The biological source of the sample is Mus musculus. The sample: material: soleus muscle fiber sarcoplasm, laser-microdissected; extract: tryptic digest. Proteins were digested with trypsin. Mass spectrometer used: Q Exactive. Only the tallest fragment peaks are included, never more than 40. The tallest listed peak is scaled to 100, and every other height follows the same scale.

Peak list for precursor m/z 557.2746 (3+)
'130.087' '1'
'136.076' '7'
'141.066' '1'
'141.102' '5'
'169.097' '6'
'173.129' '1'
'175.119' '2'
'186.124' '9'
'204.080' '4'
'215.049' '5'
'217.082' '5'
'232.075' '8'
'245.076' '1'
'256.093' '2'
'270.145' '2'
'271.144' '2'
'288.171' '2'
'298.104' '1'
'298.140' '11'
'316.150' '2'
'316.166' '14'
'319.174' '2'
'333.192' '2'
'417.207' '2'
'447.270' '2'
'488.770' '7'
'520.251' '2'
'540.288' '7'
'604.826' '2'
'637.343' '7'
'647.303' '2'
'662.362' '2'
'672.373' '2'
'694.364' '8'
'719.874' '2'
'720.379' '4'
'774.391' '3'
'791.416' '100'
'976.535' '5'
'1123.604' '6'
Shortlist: {"AC[Carbamidomethyl]DTVFK[Carbamidomethyl]PGPPGNPR": "probable, 90%"}
Chemical formula: C72H112N22O22S; Monoisotopic mass: 1668.8042 Da; Matched intensity: 72%; Bond coverage: 9 of 14; Protein: Titin (Ttn, A2ASS6); Precursor neutral mass: 1668.802 Da; Residues the ladder does not order: A1-C2, T4-V5, P11-P14
Peak annotations:
mz,ion
175.119,y1
540.288,y5
637.343,y6
319.174,y6²⁺
694.364,y7
791.416,y8
976.535,y9
488.770,y9²⁺
1123.604,y10
662.362,y12²⁺
719.874,y13²⁺
232.075,b2
774.391,y8-NH3
204.080,a2
217.082,int DT
298.140,int DTV-H2O
316.150,int DTV
333.192,int FK[Carbamidomethyl]
520.251,int PGPPGN